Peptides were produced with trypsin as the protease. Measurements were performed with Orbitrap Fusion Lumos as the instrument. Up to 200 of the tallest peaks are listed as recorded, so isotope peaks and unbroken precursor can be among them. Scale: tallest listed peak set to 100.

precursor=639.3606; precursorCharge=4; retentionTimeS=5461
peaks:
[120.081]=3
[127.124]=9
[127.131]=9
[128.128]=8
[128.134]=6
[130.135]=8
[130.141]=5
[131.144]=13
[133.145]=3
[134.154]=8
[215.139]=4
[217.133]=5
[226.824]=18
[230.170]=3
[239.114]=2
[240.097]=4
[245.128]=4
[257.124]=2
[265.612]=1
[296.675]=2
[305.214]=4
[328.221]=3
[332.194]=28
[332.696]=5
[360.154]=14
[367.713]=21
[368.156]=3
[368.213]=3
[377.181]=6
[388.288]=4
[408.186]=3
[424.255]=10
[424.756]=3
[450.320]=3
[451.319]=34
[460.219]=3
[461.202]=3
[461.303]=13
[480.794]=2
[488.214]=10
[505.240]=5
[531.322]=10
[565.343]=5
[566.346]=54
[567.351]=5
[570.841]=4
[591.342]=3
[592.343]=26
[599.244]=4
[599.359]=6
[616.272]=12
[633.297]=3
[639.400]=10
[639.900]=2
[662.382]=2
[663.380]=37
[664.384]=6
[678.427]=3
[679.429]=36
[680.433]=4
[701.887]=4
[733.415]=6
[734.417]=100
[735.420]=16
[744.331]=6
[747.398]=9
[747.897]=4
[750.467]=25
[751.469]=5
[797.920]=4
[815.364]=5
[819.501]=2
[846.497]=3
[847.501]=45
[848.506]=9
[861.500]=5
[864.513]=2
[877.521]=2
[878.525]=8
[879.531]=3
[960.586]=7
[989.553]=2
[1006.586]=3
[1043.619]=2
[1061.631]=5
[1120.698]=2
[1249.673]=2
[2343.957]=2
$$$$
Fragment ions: y1 +K[TMTpro] 451.319 | y2 +D 566.346 | y3 +L 679.429 | y4 +A 750.467 | y5 +Q 878.525 | y6 +Q 1006.586 | y8 +DQ 1249.673 | y10(2+) +PF 747.398 | y11(2+) +T 797.920 | b2 +[TMTpro]-GV 461.303 | b3 +M 592.343 | b4 +A 663.380 | b5 +A 734.417 | b6 +L 847.501 | b7 +L 960.586 | b8 +T 1061.631 | y5-17 861.500 | y6-17 989.553 | b8-18 1043.619 | a6 819.501 | internal LT 215.139 | internal PF-28 217.133 | internal PF 245.128 | internal QQ 257.124 | internal LLT 328.221 | internal PFD 360.154 | internal TPFD 461.202 | internal PFDQ 488.214 | internal PFDQQ 616.272 | internal PFDQQQ 744.331 | imm(F) 120.081 | tag ion 305.214 | reporter ion 127.124 | reporter ion 127.131 | reporter ion 128.128 | reporter ion 128.134 | reporter ion 130.135 | reporter ion 130.141 | reporter ion 131.144 | reporter ion 133.145 | reporter ion 134.154 | y2 iso1 567.351 | b4 iso1 664.384 | y3 iso1 680.433 | b5 iso1 735.420 | y10(2+) iso1 747.897 | y4 iso1 751.469 | b6 iso1 848.506 | y5 iso1 879.531
Ranking:
- [TMTpro]-GVMAALLTPFDQQQALDK[TMTpro] | 0.99
Modifications: a TMTpro tag on the N-terminus and a TMTpro tag on K18
Calculated mass: 2553.4122 Da
Error: +0.4 ppm
Backbone bonds with an ion: 14 of 17
Measured neutral mass: 2553.413 Da
Order not fixed by the main ion series: G1-V2, P9-F10, D11-Q12